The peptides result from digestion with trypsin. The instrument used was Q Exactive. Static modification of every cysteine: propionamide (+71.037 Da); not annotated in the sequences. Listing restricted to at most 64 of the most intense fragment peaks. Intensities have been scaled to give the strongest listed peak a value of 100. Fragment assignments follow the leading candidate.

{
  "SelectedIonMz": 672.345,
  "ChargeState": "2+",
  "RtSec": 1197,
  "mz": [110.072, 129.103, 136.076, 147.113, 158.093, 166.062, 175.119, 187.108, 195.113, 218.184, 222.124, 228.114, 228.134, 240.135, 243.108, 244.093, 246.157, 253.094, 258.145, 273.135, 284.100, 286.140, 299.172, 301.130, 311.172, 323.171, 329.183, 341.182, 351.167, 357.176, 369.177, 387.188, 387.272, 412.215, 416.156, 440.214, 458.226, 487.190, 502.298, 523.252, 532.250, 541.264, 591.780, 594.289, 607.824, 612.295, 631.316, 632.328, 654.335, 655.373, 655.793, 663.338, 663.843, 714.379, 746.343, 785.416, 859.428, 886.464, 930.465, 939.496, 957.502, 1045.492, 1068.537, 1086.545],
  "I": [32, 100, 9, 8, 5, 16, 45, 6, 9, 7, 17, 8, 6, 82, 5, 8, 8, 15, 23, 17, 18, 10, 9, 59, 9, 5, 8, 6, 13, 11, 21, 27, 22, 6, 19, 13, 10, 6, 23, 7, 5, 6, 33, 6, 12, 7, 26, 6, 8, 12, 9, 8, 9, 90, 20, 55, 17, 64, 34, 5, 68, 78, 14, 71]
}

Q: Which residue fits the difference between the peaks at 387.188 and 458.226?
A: Delta = 71.038; match: alanine (A) (residue mass 71.037).

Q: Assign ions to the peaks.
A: y1 175.119, y3 387.272, y4 502.298, y6 714.379, y7 785.416, y8 886.464, y9 957.502, y10 1086.545, y11 2+ 607.824, b2 258.145, b3 387.188, b4 458.226, y1-NH3 158.093, y9-H2O 939.496, y10-H2O 1068.537, b2-H2O 240.135, b3-H2O 369.177, b4-H2O 440.214, b5-H2O 541.264, b6-H2O 612.295, prec-H2O 2+ 663.338, internal-KEA-H2O 311.172, internal-KEA 329.183, internal-ATAP 341.182, prec-H2O 2+ 13C 663.843

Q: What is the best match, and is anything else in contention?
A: EKEATAPDDVIR
Assignment confidence: 99%
Alternative assignments: none

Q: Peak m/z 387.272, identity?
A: For m/z 387.272, the assignment is y3: the last 3 residues (VIR), charge 1+.

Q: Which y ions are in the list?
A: y1, y3, y4, y6, y7, y8, y9, y10 and y11.